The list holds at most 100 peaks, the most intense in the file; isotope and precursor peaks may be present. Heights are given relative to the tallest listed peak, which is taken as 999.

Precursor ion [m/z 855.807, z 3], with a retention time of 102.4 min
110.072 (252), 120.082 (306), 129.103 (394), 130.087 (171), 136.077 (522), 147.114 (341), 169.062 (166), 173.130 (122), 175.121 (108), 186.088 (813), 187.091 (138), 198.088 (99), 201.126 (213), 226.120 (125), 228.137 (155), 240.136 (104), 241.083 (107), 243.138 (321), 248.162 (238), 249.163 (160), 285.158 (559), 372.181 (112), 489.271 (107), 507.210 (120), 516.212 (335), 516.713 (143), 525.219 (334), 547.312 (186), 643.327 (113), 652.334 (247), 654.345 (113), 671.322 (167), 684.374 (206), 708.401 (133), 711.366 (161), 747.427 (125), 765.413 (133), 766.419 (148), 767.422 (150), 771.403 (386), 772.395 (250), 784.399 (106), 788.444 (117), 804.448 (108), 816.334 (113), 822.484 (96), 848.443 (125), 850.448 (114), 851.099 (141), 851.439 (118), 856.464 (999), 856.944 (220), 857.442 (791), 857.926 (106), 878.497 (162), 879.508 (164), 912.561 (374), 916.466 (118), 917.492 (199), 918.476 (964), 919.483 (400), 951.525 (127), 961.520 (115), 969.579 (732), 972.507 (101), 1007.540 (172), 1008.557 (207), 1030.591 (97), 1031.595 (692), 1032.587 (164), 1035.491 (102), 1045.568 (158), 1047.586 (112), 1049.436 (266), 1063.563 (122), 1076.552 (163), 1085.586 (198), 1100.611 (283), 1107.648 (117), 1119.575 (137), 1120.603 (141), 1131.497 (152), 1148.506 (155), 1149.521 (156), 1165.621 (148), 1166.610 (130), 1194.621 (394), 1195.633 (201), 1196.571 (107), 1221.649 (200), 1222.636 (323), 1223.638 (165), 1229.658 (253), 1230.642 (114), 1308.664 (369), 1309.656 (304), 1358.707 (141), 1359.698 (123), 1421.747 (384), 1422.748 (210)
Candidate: GQVLPAHTLLNTVDVELIYE(cam)GVK
ID confidence: favoured, 75%
Could also be: other, outside chance, 25%
Measured neutral mass: 2564.399 Da
Peak annotations:
mz,ion
110.072,imm H
129.103,y1-H2O
130.087,y1-NH3
136.077,imm Y
147.114,y1
169.062,b2-NH3
186.088,b2
187.091,b2 iso1
285.158,b3
489.271,y4
652.334,y5
711.366,y12²⁺
765.413,y6
804.448,b8
878.497,y7
879.508,y7 iso1
1007.540,y8
1030.591,b10
1221.649,y10
1421.747,y12
1422.748,y12 iso1

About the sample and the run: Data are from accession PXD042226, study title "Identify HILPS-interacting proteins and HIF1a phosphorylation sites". The sample was obtained from Homo sapiens. Conditions of this sample: material: RNA pull-down eluate; treatment: bait: biotinylated sense HILPS RNA. The peptides come from proteins digested with trypsin. Acquisition details: instrument Q Exactive, fragmentation HCD.